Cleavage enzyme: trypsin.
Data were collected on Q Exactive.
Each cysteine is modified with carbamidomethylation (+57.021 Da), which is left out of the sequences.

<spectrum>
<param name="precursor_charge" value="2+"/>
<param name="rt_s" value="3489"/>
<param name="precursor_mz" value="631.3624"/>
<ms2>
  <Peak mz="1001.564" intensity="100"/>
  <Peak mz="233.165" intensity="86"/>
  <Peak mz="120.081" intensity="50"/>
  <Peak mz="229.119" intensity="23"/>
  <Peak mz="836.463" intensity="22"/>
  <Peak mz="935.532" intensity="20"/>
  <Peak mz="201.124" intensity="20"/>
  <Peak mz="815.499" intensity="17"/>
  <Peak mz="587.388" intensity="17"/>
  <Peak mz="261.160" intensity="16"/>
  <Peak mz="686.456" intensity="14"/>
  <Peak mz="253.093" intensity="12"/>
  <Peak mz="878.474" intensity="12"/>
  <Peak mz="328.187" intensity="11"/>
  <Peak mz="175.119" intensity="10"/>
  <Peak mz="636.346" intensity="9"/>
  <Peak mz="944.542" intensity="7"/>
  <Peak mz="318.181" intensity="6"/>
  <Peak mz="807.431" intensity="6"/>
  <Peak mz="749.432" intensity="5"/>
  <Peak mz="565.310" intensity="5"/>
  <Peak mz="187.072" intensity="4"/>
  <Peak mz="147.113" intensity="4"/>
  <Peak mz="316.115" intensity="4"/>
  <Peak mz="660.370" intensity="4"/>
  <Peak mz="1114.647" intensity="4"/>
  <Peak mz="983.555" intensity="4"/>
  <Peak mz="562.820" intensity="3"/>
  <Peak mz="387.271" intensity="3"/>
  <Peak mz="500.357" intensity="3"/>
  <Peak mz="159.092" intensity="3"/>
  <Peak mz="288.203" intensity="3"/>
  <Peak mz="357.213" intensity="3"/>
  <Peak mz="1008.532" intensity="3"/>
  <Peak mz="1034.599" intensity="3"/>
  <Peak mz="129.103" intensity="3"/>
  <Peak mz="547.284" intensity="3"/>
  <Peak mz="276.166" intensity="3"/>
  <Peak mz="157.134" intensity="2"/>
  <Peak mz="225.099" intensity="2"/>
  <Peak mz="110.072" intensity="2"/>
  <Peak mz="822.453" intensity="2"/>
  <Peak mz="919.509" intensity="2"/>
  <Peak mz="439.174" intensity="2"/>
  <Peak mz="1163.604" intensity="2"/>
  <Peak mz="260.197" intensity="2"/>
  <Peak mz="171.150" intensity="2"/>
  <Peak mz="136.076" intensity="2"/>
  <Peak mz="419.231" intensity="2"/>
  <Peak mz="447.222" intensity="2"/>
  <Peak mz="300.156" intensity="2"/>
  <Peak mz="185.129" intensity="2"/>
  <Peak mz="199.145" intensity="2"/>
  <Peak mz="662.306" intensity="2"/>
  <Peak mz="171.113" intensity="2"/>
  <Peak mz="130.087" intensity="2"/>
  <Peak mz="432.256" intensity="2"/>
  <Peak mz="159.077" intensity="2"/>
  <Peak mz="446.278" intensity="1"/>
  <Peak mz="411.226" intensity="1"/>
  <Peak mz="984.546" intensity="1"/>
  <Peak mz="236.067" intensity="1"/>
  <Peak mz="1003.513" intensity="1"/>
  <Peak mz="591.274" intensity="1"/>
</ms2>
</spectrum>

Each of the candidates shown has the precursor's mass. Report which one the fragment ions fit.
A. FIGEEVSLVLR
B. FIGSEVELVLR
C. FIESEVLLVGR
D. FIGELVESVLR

Option A.

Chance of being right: 99%
Annotated peaks: 175.119 -> y1 | 288.203 -> y2 | 387.271 -> y3 | 500.357 -> y4 | 587.388 -> y5 | 686.456 -> y6 | 815.499 -> y7 | 944.542 -> y8 | 1001.564 -> y9 | 1114.647 -> y10 | 261.160 -> b2 | 318.181 -> b3 | 447.222 -> b4 | 983.555 -> y9-H2O | 233.165 -> a2 | 419.231 -> a4 | 159.077 -> int. GE-CO | 171.113 -> int. IG | 187.072 -> int. GE | 201.124 -> int. SL | 300.156 -> int. IGE | 316.115 -> int. GEE | 120.081 -> imm. F | 984.546 -> y9-H2O M+1
Likely interfering peptide: DLVVSLAYQVR (2+, m/z 631.86): 229.119 -> b2 | 328.187 -> b3 | 565.310 -> y4 | 636.346 -> y5 | 749.432 -> y6 | 836.463 -> y7 | 935.532 -> y8 | 1034.599 -> y9